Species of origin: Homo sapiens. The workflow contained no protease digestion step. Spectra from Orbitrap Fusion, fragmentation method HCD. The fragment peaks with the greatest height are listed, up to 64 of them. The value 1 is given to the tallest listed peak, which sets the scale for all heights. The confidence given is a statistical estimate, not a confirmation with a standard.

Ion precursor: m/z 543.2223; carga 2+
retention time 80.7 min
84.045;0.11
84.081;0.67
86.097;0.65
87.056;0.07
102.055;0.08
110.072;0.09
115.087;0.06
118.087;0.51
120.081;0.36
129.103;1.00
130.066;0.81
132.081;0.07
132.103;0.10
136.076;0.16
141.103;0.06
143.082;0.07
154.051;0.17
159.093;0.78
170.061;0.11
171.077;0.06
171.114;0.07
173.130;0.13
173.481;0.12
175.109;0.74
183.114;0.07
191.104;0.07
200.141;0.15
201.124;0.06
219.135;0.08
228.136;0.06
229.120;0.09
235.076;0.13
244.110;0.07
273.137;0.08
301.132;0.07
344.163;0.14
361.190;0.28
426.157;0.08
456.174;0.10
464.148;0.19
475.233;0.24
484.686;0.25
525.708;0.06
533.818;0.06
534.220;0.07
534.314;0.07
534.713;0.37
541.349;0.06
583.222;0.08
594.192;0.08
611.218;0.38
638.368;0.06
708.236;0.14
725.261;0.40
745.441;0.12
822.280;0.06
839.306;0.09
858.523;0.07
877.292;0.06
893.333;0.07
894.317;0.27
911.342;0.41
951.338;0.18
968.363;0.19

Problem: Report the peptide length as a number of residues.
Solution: 9 amino acid residues.

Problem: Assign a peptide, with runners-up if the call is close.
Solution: SM[Oxidation]DNFNWGV - confident, 99%

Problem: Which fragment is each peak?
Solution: 87.056 = immonium N | 118.087 = y1 | 120.081 = immonium F | 159.093 = immonium W | 171.077 = b2-CH4SO | 175.109 = y2 | 235.076 = b2 | 244.110 = internal-WG | 273.137 = internal-NW-CO | 301.132 = internal-NW | 361.190 = y3 | 464.148 = b4 | 475.233 = y4 | 534.220 = precursor-H2O²⁺ | 534.713 = precursor-NH3²⁺ | 583.222 = a5 | 594.192 = b5-NH3 | 611.218 = b5 | 708.236 = b6-NH3 | 725.261 = b6 | 893.333 = b7-H2O | 894.317 = b7-NH3 | 911.342 = b7 | 951.338 = b8-NH3 | 968.363 = b8

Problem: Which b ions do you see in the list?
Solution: b2, b4, b5, b6, b7 and b8.